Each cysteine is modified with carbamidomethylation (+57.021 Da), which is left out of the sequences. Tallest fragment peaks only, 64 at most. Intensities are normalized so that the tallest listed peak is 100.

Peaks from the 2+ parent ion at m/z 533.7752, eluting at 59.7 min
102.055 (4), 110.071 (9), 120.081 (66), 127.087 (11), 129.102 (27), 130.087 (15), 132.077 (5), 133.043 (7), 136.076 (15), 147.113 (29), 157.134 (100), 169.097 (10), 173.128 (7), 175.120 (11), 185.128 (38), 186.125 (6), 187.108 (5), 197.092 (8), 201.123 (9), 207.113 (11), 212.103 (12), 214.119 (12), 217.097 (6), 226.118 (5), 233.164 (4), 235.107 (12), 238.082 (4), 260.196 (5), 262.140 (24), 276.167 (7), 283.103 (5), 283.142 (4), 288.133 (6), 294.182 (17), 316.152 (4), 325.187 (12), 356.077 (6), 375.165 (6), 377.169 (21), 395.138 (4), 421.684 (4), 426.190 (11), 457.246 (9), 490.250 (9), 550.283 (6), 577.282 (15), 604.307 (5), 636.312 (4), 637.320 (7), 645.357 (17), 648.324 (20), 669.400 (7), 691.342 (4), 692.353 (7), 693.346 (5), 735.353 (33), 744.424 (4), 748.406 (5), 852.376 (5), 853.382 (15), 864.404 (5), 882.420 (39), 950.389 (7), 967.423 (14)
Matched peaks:
- y1, 147.113
- y2, 262.140
- y3, 377.169
- y4, 490.250
- y5, 577.282
- y6, 648.324
- y7, 735.353
- y8, 882.420
- b2, 185.128
- y1-H2O, 129.102
- y1-NH3, 130.087
- y6-NH3²⁺, 316.152
- y8-H2O, 864.404
- a2, 157.134
- internal SI-CO, 173.128
- internal SI, 201.123
- internal FS-CO, 207.113
- internal FS-H2O, 217.097
- internal FS, 235.107
- F immonium, 120.081
Rank 1: AIFSASIDDK (0.99)
Modified residues: none
Elemental formula: C47H75N11O17
Calculated monoisotopic mass: 1065.5342 Da
Intensity explained: 59%
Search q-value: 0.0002
Order not fixed by the main ion series: A1-I2

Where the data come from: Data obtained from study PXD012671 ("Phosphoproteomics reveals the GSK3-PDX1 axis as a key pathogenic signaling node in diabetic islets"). The study covers Homo sapiens and Mus musculus. Sample details: material: pancreatic islets. Proteins were subjected to digestion with trypsin. MS instrument: Q Exactive | fragmentation: HCD.